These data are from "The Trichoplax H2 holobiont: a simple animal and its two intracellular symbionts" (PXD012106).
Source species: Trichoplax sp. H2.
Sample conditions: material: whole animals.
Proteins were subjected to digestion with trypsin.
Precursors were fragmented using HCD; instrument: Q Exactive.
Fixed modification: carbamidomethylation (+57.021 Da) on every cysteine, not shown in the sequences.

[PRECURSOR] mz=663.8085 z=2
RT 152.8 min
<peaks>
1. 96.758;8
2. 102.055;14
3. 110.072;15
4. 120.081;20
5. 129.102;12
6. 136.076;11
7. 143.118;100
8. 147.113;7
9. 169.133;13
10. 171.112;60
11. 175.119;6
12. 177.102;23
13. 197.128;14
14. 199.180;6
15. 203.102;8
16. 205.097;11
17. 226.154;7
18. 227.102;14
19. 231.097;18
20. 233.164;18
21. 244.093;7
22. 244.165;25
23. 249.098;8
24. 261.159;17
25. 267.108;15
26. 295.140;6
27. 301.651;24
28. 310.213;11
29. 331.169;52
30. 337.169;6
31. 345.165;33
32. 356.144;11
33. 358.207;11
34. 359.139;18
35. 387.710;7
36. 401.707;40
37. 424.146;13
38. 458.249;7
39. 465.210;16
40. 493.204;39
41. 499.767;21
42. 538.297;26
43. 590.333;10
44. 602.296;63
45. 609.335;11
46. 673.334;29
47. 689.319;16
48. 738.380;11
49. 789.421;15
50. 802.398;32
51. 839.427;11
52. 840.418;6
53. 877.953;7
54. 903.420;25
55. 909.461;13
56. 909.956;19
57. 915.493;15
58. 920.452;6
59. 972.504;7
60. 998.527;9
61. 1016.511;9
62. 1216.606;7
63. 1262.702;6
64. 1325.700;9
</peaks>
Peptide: GFSDMAQSAVTGR
Confidence: highly likely, 90%
Elemental formula: C54H87N17O20S; Theoretical neutral mass: 1325.6034 Da; Precursor error: -0.7 ppm; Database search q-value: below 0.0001; From protein: ATP synthase subunit (TRIADDRAFT_51313, B3RIG8); Position in protein: 63-75; Measured neutral mass: 1325.602 Da
Ions assigned: 120.081 is immonium F | 175.119 is y1 | 177.102 is a2 | 205.097 is b2 | 789.421 is y8 | 920.452 is y9